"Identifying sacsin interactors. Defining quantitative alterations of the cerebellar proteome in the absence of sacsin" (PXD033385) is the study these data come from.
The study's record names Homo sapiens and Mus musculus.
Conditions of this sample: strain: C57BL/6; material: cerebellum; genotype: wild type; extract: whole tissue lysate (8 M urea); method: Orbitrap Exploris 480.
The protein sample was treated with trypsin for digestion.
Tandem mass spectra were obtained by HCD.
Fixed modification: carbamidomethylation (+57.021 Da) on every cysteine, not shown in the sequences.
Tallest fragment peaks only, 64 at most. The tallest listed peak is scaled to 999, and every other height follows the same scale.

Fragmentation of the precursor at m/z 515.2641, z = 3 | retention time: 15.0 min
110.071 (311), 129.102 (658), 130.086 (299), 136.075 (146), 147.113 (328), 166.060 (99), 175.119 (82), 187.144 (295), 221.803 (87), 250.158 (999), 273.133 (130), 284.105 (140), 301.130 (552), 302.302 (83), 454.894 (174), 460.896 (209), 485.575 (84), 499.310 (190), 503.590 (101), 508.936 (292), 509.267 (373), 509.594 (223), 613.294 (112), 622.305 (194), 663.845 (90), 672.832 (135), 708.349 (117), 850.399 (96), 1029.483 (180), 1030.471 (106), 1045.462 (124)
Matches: {"KATGVSAEDADPRAR": "90%"}
Formula: C62H106N22O24 | Mass error: -3.0 ppm | Source protein: Oxidation resistance protein 1 (Oxr1, Q4KMM3) | Protein positions: 303-317 | Taxon: Mus musculus
Explained peaks:
- 175.119: y1
- 499.310: y4
- 250.158: y4 2+
- 622.305: y12 2+
- 672.832: y13 2+
- 708.349: y14 2+
- 1045.462: b11
- 613.294: y12-H2O 2+
- 509.267: p-H2O 3+
- 509.594: p-NH3 3+